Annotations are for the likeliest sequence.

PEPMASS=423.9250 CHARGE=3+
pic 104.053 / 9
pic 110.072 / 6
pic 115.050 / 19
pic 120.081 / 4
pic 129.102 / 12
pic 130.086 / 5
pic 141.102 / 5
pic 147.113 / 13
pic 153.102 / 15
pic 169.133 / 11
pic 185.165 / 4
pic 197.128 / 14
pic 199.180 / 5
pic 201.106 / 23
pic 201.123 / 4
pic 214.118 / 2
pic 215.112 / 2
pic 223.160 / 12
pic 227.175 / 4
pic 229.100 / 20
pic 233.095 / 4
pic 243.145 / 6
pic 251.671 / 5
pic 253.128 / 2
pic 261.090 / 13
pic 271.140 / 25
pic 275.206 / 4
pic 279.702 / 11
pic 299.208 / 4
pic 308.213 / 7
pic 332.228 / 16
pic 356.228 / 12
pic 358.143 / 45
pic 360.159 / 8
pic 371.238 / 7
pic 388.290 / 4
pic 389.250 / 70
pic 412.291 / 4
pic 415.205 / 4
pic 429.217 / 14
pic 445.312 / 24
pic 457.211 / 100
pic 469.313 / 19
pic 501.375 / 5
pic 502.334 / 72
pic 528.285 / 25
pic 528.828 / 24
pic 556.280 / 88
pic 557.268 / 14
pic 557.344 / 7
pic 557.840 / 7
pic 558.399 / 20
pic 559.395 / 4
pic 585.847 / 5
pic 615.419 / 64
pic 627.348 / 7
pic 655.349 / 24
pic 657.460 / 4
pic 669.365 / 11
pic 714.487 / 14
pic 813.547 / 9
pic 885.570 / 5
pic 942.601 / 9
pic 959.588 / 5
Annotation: 457.211 [b4], 556.280 [b5], 502.334 [y3], 389.250 [y2], 615.419 [y4], 358.143 [internal PME], 528.285 [a5], 655.349 [b6], 201.106 [internal PM-28], 229.100 [internal PM], 469.313 [internal LLK[GG]], 429.217 [a4], 714.487 [y5], 197.128 [b2], 147.113 [y1], 261.090 [internal ME], 129.102 [y1-18], 356.228 [internal LK[GG]], 169.133 [a2], 669.365 [internal PMEVVL], 942.601 [y7], 104.053 [M immonium], 813.547 [y6], 360.159 [internal MEV], 371.238 [y2-18], 308.213 [y4^2], 130.086 [y1-17], 251.671 [y3^2], 199.180 [internal LL-28], 585.847 [y9^2], 233.095 [internal ME-28], 227.175 [internal LL]
Interpretation: VPMEVVLLK[GG]K
P(correct): 99%
Elemental formula: C58H104N14O15S
Theoretical neutral mass: 1268.7526 Da
Cleavages seen: 9 of 9
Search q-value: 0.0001
Protein match: Serine/threonine-protein kinase pim-1 (Pim1, P06803)
Protein positions: 86-95
Species: Mus musculus
Neutral mass: 1268.753 Da
Stretches of unproven order: none

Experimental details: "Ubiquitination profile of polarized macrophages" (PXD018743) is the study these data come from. Sample species: Mus musculus. The proteins had been digested by trypsin. Precursors were fragmented using HCD; instrument: Q Exactive.